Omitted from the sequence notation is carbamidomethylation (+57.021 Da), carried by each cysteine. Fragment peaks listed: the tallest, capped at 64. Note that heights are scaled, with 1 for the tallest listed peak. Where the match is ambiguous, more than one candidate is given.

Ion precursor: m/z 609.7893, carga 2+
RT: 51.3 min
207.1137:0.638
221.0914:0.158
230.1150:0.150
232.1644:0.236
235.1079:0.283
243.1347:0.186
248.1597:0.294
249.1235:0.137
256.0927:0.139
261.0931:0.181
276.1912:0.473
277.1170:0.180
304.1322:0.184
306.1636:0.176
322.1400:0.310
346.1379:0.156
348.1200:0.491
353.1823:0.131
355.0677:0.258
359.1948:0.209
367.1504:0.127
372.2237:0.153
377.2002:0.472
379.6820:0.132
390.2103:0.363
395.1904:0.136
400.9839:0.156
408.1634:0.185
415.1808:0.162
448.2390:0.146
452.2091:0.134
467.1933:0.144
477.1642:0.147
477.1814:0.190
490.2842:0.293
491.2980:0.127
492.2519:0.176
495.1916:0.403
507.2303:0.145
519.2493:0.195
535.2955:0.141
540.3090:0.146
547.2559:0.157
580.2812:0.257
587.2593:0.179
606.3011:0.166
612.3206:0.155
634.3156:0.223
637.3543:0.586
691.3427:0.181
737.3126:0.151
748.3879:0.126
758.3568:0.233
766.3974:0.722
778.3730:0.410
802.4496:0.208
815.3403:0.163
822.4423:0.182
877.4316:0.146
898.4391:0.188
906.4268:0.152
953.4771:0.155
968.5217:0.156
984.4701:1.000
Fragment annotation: 207.1137 [a2+] | 235.1079 [b2+] | 248.1597 [y2+] | 304.1322 [b3-H2O+] | 322.1400 [b3+] | 348.1200 [int SME] | 359.1948 [y3-H2O+] | 377.2002 [y3+] | 490.2842 [y4+] | 495.1916 [int FSME] | 637.3543 [y5+] | 748.3879 [y6-H2O+] | 766.3974 [y6+] | 984.4701 [y8+]
Plausible peptides:
1. SFSMEFLETK, probability 99%
Modifications: none | Formula: C55H83N11O18S | Calculated monoisotopic mass: 1217.5638 Da | Error: +0.2 ppm | Bonds covered: 7 of 9 | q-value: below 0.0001 | Observed mass: 1217.564 Da | Stretches of unproven order: S1-F2, T9-K10

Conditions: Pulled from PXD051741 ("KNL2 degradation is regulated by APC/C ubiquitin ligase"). Source species: Arabidopsis thaliana. Sample conditions: extract: IgG bead affinity purification, in-gel tryptic digest. Proteolytic enzyme: trypsin. Source instrument: maXis.